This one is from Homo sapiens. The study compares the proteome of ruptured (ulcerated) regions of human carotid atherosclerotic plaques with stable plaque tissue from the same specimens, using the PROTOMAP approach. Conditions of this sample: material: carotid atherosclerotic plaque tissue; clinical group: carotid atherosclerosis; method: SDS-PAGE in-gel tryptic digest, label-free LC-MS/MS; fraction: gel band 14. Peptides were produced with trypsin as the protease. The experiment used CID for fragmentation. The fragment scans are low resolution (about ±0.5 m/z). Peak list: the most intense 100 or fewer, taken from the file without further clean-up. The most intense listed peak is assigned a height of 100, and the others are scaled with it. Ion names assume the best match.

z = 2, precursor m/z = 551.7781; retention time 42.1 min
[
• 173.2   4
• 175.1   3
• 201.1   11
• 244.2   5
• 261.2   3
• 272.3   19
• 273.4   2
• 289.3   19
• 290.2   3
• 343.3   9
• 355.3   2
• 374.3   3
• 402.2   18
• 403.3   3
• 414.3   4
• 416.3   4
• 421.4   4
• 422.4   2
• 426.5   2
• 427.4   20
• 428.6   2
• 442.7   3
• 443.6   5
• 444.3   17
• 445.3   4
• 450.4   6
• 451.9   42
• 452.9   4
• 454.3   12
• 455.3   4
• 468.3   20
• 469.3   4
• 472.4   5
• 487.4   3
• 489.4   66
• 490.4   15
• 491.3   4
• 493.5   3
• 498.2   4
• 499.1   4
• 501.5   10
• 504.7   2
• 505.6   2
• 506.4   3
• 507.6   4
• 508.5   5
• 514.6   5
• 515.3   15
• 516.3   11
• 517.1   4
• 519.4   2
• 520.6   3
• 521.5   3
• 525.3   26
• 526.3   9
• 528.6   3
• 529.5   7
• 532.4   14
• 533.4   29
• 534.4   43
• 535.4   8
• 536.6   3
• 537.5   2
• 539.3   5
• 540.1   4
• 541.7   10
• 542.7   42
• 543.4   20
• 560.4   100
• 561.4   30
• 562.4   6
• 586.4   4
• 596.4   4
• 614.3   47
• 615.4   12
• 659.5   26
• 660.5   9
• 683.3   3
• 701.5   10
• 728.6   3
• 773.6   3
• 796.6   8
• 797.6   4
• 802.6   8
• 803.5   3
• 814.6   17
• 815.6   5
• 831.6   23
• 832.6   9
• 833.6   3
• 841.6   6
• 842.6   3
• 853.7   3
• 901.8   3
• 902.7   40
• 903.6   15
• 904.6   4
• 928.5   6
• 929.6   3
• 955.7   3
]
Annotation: 560.4 -> y5 | 489.4 -> y4 | 614.3 -> b6 | 542.7 -> precursor-H2O++ | 451.9 -> y8++ | 902.7 -> y8 | 561.4 -> y5 isotope | 659.5 -> y6 | 525.3 -> b5-H2O | 831.6 -> y7 | 272.3 -> b3 | 289.3 -> y2 | 402.2 -> y3 | 814.6 -> b8 or y7-NH3 | 444.3 -> b4 | 903.6 -> y8 isotope | 490.4 -> y4 isotope | 615.4 -> b6 isotope | 201.1 -> b2 | 701.5 -> b7 | 832.6 -> y7 isotope | 526.3 -> b5-H2O isotope | 660.5 -> y6 isotope | 796.6 -> b8-H2O | 928.5 -> b9 | 244.2 -> a3 | 472.4 -> y4-NH3 | 445.3 -> b4 isotope | 797.6 -> b8-H2O isotope | 173.2 -> a2 | 596.4 -> b6-H2O | 929.6 -> b9 isotope | 403.3 -> y3 isotope | 175.1 -> y1
Candidates:
1. AEAD[Carbamidomethyl]VASLNR	fairly confident, 90%
Formula: C44H75N15O18
Mass error: +0.2 ppm
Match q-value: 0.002